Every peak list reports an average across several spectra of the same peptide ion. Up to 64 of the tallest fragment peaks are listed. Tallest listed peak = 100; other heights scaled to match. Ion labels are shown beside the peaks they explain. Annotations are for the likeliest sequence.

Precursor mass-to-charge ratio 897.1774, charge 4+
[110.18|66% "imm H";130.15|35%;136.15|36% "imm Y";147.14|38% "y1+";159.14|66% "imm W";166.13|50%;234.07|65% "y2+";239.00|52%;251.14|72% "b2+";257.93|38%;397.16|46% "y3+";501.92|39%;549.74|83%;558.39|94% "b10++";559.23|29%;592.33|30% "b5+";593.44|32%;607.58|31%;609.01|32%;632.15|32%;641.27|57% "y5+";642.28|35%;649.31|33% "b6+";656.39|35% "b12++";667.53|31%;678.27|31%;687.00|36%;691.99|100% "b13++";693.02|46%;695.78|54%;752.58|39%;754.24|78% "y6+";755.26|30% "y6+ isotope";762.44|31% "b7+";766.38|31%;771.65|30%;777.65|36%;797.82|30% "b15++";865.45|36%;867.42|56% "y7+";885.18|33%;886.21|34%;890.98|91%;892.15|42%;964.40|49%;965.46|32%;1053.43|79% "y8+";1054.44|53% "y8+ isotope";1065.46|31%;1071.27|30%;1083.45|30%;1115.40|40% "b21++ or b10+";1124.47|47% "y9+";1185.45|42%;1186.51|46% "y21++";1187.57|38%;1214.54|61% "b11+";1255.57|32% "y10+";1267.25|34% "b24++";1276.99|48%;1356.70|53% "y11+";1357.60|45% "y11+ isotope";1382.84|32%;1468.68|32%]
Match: IHDLIGIHTDVPAPDM[Oxidation]GTNSQ[Deamidated]TMAWILDEYSK
Est. probability: 70%
Lower-ranked matches: IHDLIGIHTDVPAPDMGTN[Deamidated]SQTM[Oxidation]AWILDEYSK (prob. 15%); IHDLIGIHTDVPAPDMGTNSQ[Deamidated]TM[Oxidation]AWILDEYSK (prob. 10%)
The doubt is over which residue is modified.
Organism: Zea mays

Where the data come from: The analysed material came from Zea mays. These are HCD spectra. Low-resolution MS/MS; allow 0.5 m/z on fragment masses.